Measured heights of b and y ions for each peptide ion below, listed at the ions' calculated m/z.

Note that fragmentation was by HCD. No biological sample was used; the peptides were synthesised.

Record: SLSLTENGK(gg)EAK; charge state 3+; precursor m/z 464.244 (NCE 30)
147.113 22 <y1>, 201.123 100 <b2>, 218.150 20 <y2>,
288.155 8 <b3>, 295.169 3 <y4++>, 323.680 3 <y5++>,
347.193 14 <y3>, 380.701 4 <y6++>, 445.222 3 <y7++>,
495.746 29 <y8++>, 552.288 8 <y9++>, 587.291 14 <b10++>,
589.330 17 <y4>, 595.804 12 <y10++>, 646.352 41 <y5>,
760.395 63 <y6>, 889.437 44 <y7>, 990.485 85 <y8>

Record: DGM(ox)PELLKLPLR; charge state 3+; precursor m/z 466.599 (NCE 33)
173.056 10 <b2>, 175.119 14 <y1>, 193.132 7 <y3++>,
249.674 2 <y4++>, 288.203 3 <y2>, 313.721 4 <y5++>,
320.091 16 <b3>, 370.263 2 <y6++>, 385.256 57 <y3>,
426.805 11 <y7++>, 491.326 11 <y8++>, 498.340 36 <y4>,
539.853 100 <y9++>, 613.370 5 <y10++>, 626.435 38 <y5>,
739.519 25 <y6>, 852.603 21 <y7>, 981.646 7 <y8>,
1078.698 2 <y9>

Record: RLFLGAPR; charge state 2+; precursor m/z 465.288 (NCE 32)
175.119 62 <y1>, 270.192 5 <b2>, 272.172 18 <y2>,
294.187 2 <b5++>, 343.209 4 <y3>, 400.230 37 <y4>,
417.261 7 <b3>, 513.314 32 <y5>, 530.345 10 <b4>,
587.366 29 <b5>, 658.404 100 <b6>, 660.383 61 <y6>,
755.456 17 <b7>, 773.467 76 <y7>

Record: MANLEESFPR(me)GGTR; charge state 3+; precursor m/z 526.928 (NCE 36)
175.119 21 <y1>, 203.085 28 <b2>, 317.128 25 <b3>,
329.193 7 <y6++>, 390.210 12 <y4>, 402.727 7 <y7++>,
446.243 46 <y8++>, 510.765 68 <y9++>, 575.286 96 <y10++>,
631.828 63 <y11++>, 688.849 100 <y12++>, 724.368 82 <y13++>

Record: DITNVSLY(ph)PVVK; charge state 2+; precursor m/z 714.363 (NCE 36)
147.113 8 <y1>, 229.118 43 <b2>, 246.181 21 <y2>,
330.166 14 <b3>, 345.250 3 <y3>, 442.302 100 <y4>,
443.228 2 <y7++>, 444.209 7 <b4>, 543.277 8 <b5>,
685.332 33 <y5>, 798.416 22 <y6>, 885.448 94 <y7>,
984.517 19 <y8>, 1098.559 6 <y9>, 1199.607 4 <y10>

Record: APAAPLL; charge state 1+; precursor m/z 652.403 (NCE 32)
132.102 3 <y1>, 169.097 32 <b2>, 240.134 74 <b3>,
245.186 15 <y2>, 311.171 51 <b4>, 342.239 100 <y3>,
408.224 13 <b5>, 413.276 17 <y4>, 484.313 16 <y5>,
521.308 19 <b6>, 581.366 10 <y6>

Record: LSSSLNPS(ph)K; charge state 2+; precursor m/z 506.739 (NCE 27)
147.113 13 <y1>, 201.123 84 <b2>, 288.155 3 <b3>,
375.187 3 <b4>, 411.164 29 <y3>, 450.197 3 <y8++>,
525.207 14 <y4>, 602.314 5 <b6>, 638.291 9 <y5>,
725.323 22 <y6>, 812.355 100 <y7>, 866.366 5 <b8>,
899.387 64 <y8>

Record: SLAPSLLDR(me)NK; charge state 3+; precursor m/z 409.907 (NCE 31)
147.113 2 <y1>, 201.123 67 <b2>, 216.140 1 <y3++>,
261.156 1 <y2>, 272.160 6 <b3>, 330.195 5 <y5++>,
369.213 5 <b4>, 386.737 9 <y6++>, 430.253 26 <y7++>,
431.272 21 <y3>, 478.780 100 <y8++>, 514.298 36 <y9++>,
546.299 33 <y4>, 659.383 50 <y5>, 772.468 38 <y6>,
859.500 91 <y7>, 956.552 8 <y8>

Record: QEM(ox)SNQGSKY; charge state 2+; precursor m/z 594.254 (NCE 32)
182.081 89 <y1>, 258.108 35 <b2>, 310.176 84 <y2>,
397.208 29 <y3>, 405.144 8 <b3>, 454.230 88 <y4>,
465.703 19 <y8++>, 503.717 32 <b9++>, 530.224 9 <y9++>,
582.288 29 <y5>, 696.331 40 <y6>, 783.363 100 <y7>,
930.399 60 <y8>, 1059.441 19 <y9>